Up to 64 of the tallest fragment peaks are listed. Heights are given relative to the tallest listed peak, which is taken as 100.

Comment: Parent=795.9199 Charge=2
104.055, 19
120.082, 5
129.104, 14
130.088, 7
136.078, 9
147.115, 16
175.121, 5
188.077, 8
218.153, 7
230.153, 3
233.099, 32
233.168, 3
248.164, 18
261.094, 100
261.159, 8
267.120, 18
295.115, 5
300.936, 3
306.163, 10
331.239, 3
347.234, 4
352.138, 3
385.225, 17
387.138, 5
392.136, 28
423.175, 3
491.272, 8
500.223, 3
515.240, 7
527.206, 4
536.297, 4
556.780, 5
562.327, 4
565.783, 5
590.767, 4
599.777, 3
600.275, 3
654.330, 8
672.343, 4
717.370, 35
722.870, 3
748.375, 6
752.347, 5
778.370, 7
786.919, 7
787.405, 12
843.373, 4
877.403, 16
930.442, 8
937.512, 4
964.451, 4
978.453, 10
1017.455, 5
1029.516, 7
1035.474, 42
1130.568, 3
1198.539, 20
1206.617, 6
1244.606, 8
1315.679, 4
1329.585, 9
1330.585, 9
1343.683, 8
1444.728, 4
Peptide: RLDGPDFEVTNVTK
P(correct): 0.99
Mods: none
Formula: C69H111N19O24
Intensity explained: 28%
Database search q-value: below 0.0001
Source protein: DNA topoisomerase 1 (topA, A0AAW8RFP7)
Protein positions: 231-244
Precursor neutral mass: 1589.825 Da
Residues whose order the peaks leave open: R1-D3, G4-D6, F7-E8
Annotated peaks: immonium F = 120.08 | y1-H2O = 129.10 | y1-NH3 = 130.09 | y1 = 147.12 | y2-H2O = 230.15 | y2 = 248.16 | y3 = 347.23 | b3 = 385.23 | b10-H2O++ = 556.78 | y5 = 562.33 | b10++ = 565.78 | b6 = 654.33 | b12++ = 672.34 | b13++ = 722.87 | precursor-H2O++ = 786.92 | precursor-NH3++ = 787.41 | b8 = 930.44 | y8 = 937.51 | b9 = 1029.52 | b10 = 1130.57 | y11 = 1206.62 | b11 = 1244.61 | a12 = 1315.68 | b12 = 1343.68 | b13 = 1444.73
Likely interfering peptide: MEMYGTC[+57.0215]PEC[+57.0215]LAK (2+, m/z 795.34): y2 = 218.15 | b2 = 261.09 | y3 = 331.24 | b3 = 392.14 | y4 = 491.27 | y6 = 717.37 | y7 = 877.40 | y8 = 978.45 | y9 = 1035.47 | y10 = 1198.54 | y11 = 1329.59

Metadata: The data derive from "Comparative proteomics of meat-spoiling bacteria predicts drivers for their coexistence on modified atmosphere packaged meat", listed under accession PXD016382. Sample details: material: bacterial cells; medium: meat simulation medium; time: exponential growth phase. Protease for the digest: trypsin. MS instrument: Q Exactive HF-X | fragmentation: HCD.